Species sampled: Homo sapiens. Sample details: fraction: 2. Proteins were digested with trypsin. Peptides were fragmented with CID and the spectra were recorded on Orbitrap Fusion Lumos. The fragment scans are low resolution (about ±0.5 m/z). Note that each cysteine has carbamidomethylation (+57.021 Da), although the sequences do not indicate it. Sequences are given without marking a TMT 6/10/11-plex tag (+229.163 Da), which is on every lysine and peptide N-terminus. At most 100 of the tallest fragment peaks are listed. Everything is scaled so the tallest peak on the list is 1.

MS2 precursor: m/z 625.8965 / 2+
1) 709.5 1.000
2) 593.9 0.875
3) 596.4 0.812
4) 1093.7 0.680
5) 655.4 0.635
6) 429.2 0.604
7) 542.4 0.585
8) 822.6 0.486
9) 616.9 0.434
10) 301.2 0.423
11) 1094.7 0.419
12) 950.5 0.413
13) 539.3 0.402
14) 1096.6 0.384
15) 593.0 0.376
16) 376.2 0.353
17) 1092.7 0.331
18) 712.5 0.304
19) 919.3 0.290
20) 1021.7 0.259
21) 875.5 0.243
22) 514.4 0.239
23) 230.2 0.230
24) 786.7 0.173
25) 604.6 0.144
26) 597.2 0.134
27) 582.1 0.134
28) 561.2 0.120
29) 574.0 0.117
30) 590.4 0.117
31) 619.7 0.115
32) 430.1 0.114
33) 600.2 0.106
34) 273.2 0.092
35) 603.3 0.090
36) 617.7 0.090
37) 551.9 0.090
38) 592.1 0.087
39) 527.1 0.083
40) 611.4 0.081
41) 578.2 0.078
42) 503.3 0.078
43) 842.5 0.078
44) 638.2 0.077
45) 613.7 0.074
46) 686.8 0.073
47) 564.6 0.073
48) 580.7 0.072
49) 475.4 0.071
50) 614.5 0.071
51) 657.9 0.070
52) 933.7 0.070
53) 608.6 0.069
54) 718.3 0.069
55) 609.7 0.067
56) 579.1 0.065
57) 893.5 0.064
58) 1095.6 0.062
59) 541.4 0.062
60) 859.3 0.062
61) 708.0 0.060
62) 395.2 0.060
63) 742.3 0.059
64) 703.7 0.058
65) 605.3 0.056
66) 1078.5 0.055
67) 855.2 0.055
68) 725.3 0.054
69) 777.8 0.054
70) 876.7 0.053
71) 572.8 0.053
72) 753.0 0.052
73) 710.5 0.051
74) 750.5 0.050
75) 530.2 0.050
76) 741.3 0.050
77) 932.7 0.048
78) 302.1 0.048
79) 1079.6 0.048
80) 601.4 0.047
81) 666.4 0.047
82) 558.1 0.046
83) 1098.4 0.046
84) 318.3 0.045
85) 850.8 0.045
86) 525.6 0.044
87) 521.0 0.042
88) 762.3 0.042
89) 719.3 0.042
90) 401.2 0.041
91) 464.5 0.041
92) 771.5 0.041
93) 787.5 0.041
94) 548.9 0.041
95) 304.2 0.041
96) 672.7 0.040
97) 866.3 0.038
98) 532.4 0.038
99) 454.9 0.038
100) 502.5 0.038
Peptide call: AQILGYK
Confidence: almost certain, 99%
Close rivals: nothing close
PTMs: only the fixed ones; Molecular formula: C53[13C]8H101N11[15N]2O14; Precursor error: -1.2 ppm; Intensity explained: 47%; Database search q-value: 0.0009; Protein: Centriole and centriolar satellite protein OFD1 (OFD1, O75665); Position in protein: 523-529; Taxon: Homo sapiens
Fragment matches: 273.2 (a1) | 301.2 (b1) | 376.2 (y1) | 401.2 (a2) | 429.2 (b2) | 430.1 (b2 iso1) | 514.4 (a3) | 539.3 (y2) | 542.4 (b3) | 596.4 (y3) | 597.2 (y3 iso1) | 616.9 (precursor-H2O++) | 655.4 (b4) | 709.5 (y4) | 710.5 (y4 iso1) | 712.5 (b5) | 822.6 (y5) | 875.5 (b6) | 933.7 (y6-NH3) | 950.5 (y6)